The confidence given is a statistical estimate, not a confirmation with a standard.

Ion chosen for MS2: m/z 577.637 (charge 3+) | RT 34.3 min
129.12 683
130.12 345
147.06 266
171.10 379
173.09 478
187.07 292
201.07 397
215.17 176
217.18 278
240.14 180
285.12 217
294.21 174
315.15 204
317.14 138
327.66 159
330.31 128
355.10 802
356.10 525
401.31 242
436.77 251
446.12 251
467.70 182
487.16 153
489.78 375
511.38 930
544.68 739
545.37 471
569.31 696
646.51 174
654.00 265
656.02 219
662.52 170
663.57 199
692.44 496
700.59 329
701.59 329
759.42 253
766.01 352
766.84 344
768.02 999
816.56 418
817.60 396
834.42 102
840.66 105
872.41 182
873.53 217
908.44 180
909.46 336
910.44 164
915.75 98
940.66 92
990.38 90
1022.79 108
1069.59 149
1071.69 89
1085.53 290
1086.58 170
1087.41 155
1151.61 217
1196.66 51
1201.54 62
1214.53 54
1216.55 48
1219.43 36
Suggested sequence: VTMGKEPPHLM[+15.9949]SIFK
Probability correct: 85%
Could also be: VTM[+15.9949]GKEPPHLMSIFK - 10%
Modifications: oxidation on M11 | Molecular formula: C78H127N19O21S2 | Monoisotopic mass: 1729.8895 Da | Cleavages seen: 9 of 14 | Source protein: Villin-1 (Vil1, Q62468) | Protein positions: 479-493 | Residues whose order the peaks leave open: G4-K5, H9-I13
Interpreted peaks (top candidate): {"544.68": "y14+++", "129.12": "y1-H2O", "173.09": "a2", "816.56": "y14++", "201.07": "b2", "766.01": "y13++", "700.59": "y12++", "1085.53": "y9", "147.06": "y1", "654.00": "b12-H2O++", "446.12": "y7++", "294.21": "y2", "1086.58": "y9 isotope", "330.31": "y8+++", "1214.53": "y10", "1196.66": "y10-H2O", "1219.43": "b11-H2O"}

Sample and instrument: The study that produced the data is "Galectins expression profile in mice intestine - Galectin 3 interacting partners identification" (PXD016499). Source species: Mus musculus. Sample conditions: strain: C57BL/6; material: jejunum enterocytes. Proteins were cut into peptides with trypsin. Fragmentation was done with HCD. Low-resolution MS/MS; allow 0.5 m/z on fragment masses.